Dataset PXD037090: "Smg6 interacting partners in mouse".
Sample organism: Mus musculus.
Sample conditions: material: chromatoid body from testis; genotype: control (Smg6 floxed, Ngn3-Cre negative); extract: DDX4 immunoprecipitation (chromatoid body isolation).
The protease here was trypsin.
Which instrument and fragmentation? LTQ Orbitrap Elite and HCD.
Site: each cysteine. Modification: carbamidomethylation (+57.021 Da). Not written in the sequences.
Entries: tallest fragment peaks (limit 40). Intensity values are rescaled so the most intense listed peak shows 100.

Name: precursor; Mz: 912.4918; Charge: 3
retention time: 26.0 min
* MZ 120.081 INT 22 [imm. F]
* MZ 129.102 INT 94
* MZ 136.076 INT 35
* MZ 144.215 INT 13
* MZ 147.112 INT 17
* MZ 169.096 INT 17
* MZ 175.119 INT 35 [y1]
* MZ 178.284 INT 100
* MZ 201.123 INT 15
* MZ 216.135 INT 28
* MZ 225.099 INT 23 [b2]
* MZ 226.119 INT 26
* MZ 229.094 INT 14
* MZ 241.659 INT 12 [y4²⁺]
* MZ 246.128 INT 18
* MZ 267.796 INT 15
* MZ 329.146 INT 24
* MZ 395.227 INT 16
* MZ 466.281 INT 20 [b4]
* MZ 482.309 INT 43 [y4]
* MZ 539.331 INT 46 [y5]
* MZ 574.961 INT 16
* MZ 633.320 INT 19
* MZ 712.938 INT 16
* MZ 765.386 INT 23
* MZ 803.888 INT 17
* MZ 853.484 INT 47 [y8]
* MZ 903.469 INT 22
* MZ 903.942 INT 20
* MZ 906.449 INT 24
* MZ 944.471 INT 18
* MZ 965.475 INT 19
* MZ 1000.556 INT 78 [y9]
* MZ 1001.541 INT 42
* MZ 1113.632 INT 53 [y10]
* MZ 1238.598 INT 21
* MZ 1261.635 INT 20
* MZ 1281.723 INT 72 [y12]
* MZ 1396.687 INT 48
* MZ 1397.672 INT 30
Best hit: SHKLFENALSVNNPALFNSLGPPLR
Est. probability: 90%
Not ruled out: none in contention
Modifications: none
Molecular formula: C124H195N35O35
Theoretical neutral mass: 2734.4555 Da
Precursor error: -0.7 ppm
Share of listed intensity explained: 36%
Bond coverage: 9 of 24
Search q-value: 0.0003
From protein: Tudor domain-containing protein 1 (Tdrd1, Q99MV1)
Protein positions: 135-159
Organism: Mus musculus
Neutral mass: 2734.454 Da
Residues whose order the peaks leave open: S1-H2, K3-L4, F5-N13, P14-A15, N18-L20, P22-L24